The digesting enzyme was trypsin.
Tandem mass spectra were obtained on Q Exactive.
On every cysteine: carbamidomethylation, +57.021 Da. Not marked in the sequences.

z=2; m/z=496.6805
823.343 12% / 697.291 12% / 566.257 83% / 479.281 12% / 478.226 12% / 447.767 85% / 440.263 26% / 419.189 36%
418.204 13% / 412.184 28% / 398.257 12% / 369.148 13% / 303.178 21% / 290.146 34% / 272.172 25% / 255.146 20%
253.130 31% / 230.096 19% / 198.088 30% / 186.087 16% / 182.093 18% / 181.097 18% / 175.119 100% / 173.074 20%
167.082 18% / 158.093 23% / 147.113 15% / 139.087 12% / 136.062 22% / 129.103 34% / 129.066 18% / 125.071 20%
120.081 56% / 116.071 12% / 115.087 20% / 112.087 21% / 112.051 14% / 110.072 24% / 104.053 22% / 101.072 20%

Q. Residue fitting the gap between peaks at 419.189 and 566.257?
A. The residue matching the gap of 147.068 is phenylalanine (F), residue mass 147.068.

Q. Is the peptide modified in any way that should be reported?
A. Yes, list phosphorylation on S3.

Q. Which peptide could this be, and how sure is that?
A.
* AGS(+79.97)MFEDR (confidence 99%)

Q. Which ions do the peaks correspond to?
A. 175.12: y1; 566.26: y4; 120.08: imm F; 419.19: y3; 290.15: y2; 198.09: b3-H3PO4; 158.09: y1-NH3; 104.05: imm M; 112.09: imm R-NH3; 101.07: a2; 129.07: b2; 697.29: y5; 823.34: y7-H3PO4

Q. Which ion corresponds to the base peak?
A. Peak at m/z 175.119, assigned y1: the last residue (R), charge 1+.

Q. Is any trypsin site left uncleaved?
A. Zero.

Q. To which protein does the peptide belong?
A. Universal stress protein family domain-containing protein (NCU04807, V5IKM4), residues 38 to 45.